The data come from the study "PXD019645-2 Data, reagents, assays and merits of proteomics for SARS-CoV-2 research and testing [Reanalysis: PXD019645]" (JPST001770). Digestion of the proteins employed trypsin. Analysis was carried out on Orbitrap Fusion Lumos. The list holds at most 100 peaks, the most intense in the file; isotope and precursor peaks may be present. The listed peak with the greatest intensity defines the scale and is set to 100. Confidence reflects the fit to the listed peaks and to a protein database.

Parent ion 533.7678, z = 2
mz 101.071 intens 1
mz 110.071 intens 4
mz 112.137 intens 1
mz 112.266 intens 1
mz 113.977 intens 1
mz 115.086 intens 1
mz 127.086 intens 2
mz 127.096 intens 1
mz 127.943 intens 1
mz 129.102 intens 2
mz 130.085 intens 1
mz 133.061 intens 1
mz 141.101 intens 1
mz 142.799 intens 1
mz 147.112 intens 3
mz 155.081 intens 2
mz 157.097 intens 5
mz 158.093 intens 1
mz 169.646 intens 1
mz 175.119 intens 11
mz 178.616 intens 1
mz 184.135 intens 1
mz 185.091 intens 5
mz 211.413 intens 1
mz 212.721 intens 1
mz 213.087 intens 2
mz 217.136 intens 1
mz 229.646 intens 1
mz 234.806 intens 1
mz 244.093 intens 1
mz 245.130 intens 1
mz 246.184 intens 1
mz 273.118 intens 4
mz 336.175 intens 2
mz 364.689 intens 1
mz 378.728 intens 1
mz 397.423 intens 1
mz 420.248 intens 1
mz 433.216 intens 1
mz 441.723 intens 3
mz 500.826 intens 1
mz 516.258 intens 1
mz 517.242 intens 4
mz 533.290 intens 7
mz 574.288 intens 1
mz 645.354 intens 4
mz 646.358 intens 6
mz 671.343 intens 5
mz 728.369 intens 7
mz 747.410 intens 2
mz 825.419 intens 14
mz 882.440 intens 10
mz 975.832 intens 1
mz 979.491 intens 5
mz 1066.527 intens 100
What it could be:
1. SPGPGPSQSPR [high]
Chemical formula: C44H71N15O16
Calculated mass: 1065.5203 Da
Neutral mass: 1065.521 Da
Order taken from the database: S7-P10
Fragment assignments: parent (1066.527) | y8 (825.419) | y1 (175.119) | y9 (882.440) | y7 (728.369) | y10 (979.491) | b2 (185.091) | y6 (671.343) | a2 (157.097) | y9²⁺ (441.723) | y6²⁺ (336.175) | y9-NH3²⁺ (433.216) | y7²⁺ (364.689) | y5 (574.288) | y1-NH3 (158.093) | Imm-Q (101.071)